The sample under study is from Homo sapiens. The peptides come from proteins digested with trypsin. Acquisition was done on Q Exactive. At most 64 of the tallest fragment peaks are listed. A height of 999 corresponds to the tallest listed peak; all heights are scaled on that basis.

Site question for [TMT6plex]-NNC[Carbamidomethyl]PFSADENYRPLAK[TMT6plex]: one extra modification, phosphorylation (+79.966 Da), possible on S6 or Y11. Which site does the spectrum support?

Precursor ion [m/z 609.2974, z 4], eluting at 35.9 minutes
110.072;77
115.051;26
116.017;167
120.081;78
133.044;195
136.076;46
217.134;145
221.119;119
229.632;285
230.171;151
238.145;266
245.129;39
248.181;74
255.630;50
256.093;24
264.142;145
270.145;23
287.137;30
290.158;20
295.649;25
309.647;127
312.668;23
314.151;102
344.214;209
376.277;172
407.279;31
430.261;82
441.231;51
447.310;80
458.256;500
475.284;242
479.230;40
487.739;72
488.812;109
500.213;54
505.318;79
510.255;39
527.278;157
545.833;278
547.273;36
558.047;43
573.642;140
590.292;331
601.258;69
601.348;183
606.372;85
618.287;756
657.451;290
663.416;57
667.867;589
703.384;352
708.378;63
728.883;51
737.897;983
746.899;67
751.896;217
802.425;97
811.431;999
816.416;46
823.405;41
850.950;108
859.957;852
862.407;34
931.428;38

Position of the modification: S6. Written out: [TMT6plex]-NNC[Carbamidomethyl]PFS[Phospho]ADENYRPLAK[TMT6plex]. Judged by y7(2+) at 545.833, y9(2+) at 667.867 and y10(2+) at 703.384, the fit is to S6 and not to Y11.

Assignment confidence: near certain, 99%
Assignments:
y1	376.277
y2	447.310
y4	657.451
y5(2+)	407.279
y6(2+)	488.812
y7(2+)	545.833
y9(2+)	667.867
y10(2+)	703.384
b1	344.214
b2	458.256
b3	618.287
b5	862.407
y8-H2O(2+)	601.348
y11-H3PO4(2+)	737.897
y12-H3PO4(2+)	811.431
y13-H3PO4(2+)	859.957
b2-NH3	441.231
b3-NH3	601.258
b6-H3PO4	931.428
a2	430.261
a3	590.292
int. PF-CO	217.134
int. PF	245.129
imm. F	120.081
imm. C(cam)	133.044
imm. Y	136.076
intact tag	230.171